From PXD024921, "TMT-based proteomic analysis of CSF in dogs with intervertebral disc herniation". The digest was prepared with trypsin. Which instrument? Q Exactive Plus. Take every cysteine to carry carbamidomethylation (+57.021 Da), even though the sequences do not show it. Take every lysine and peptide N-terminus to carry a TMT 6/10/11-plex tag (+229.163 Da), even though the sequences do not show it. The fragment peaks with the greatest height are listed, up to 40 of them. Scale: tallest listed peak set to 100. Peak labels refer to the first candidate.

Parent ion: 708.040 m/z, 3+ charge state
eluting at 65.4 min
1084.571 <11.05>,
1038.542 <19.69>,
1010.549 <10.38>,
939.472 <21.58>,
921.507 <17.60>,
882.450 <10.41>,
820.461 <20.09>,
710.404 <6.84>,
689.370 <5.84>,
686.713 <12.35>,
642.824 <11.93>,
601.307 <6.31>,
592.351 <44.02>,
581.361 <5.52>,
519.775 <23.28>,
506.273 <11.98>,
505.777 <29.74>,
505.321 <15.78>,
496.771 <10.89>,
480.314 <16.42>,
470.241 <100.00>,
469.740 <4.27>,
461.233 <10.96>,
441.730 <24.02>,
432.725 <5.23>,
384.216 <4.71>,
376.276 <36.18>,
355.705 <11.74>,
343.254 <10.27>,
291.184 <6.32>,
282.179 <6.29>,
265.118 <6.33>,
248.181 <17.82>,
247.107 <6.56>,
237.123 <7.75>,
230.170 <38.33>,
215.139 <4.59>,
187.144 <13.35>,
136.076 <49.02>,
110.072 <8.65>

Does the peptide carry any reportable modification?
Yes, record deamidation on N12.

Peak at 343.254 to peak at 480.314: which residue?
That is a gap of 137.060, so it matches histidine (H) (residue mass 137.059).

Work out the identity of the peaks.
ion	m/z
y1 +K	376.276
y2 +E	505.321
y3 +S	592.351
y5 +LN(deam)	820.461
y6 +T	921.507
y7 +Y	1084.571
b1 +L	343.254
b2 +H	480.314
b3 +T	581.361
b3²⁺	291.184
b4 +E	710.404
b4²⁺	355.705
b5²⁺ +G	384.216
b6 +D	882.450
b6²⁺	441.730
b7 +G	939.472
b7²⁺	470.241
b8 +V	1038.542
b8²⁺	519.775
b9²⁺ +Y	601.307
y4-H2O	689.370
b3-H2O²⁺	282.179
b6-H2O²⁺	432.725
b7-H2O²⁺	461.233
b10-H2O²⁺	642.824
a8	1010.549
internal TL-CO	187.144
internal TL	215.139
internal YT-CO	237.123
internal YT-H2O	247.107
internal YT	265.118
immonium H	110.072
immonium Y	136.076
tag ion	230.170

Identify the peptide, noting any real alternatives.
LHTEGDGVYTLN(deam)SEK (high)

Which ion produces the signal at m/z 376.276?
That peak, m/z 376.276, is y1: the last residue (K), charge 1+.

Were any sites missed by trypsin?
None.

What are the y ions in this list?
y1, y2, y3, y5, y6 and y7.